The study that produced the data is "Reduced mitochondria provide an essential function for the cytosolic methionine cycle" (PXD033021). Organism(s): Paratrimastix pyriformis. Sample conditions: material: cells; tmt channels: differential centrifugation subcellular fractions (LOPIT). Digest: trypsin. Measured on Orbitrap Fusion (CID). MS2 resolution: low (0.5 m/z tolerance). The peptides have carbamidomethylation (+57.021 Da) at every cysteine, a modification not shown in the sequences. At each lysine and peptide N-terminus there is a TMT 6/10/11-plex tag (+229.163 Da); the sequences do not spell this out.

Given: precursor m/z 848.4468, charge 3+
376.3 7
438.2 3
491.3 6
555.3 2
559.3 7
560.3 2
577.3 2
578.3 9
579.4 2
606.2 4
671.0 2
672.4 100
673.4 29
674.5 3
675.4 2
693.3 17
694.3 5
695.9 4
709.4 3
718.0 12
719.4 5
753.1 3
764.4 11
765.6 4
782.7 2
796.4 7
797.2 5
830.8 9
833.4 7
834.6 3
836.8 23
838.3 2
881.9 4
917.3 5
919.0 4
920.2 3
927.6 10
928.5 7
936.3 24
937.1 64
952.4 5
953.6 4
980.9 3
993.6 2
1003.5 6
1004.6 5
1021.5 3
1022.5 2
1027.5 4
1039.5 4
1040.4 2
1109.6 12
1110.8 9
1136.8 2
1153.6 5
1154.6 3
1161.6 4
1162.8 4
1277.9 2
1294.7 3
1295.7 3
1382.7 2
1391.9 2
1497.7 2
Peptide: DTLLPPNEPALNSTSADSDK
Estimated confidence: 0.99
PTMs: only the fixed ones
Formula: C103[13C]8H181N25[15N]2O40
Monoisotopic mass: 2542.3168 Da
Precursor mass error: +0.7 ppm
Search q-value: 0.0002
Source protein: Integral membrane protein (PAPYR_933, A0ABQ8UU03)
Observed mass: 2542.319 Da
Stretches of unproven order: D1-L3, P5-E8, P9-L11, T14-S15
Fragment assignments: 672.4 b4; 673.4 b4 isotope; 936.3 y16++; 693.3 y4; 718.0 y12++; 1109.6 b8; 764.4 y5; 927.6 y16-H2O++; 830.8 y14-NH3++ or y14-H2O++; 578.3 y3; 1110.8 b8 isotope; 559.3 b3; 796.4 b13++; 376.3 y1; 833.4 y6-H2O; 491.3 y2; 1153.6 y9; 694.3 y4 isotope; 695.9 b11++; 1039.5 y8; 834.6 y6-H2O isotope; 1154.6 y9 isotope; 753.1 b12++; 1021.5 y8-H2O; 1040.4 y8 isotope; 579.4 y3 isotope; 1022.5 y8-H2O isotope